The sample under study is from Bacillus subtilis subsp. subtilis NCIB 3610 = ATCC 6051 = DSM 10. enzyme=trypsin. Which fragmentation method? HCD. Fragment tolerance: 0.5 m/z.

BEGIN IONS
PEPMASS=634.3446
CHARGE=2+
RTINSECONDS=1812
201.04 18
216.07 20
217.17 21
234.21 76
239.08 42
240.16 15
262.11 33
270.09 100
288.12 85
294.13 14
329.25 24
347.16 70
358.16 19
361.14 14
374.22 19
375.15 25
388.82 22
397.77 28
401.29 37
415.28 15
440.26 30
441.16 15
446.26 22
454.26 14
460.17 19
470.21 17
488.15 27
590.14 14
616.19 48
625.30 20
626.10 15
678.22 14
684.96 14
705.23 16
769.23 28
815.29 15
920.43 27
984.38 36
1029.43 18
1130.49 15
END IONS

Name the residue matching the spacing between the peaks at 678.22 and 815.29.
The difference is 137.07, which corresponds to histidine (H), residue mass 137.06.

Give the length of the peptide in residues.
Length: 11 residues.

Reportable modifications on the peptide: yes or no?
None to report.

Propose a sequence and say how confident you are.
* HTTIHFGIVDK (prob. 99%)

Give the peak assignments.
239.08 b2; 262.11 y2; 361.14 y3; 397.77 b7++; 454.26 b8++; 590.14 b5; 625.30 precursor-H2O++; 678.22 y6; 815.29 y7; 1029.43 y9; 1130.49 y10

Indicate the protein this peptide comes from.
Uncharacterized protein YgaN (ygaN, P97028), residues 95 to 105.

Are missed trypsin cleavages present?
Missed sites: 0.

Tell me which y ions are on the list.
y2, y3, y6, y7, y9 and y10.

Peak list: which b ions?
b2, b5, b7 and b8.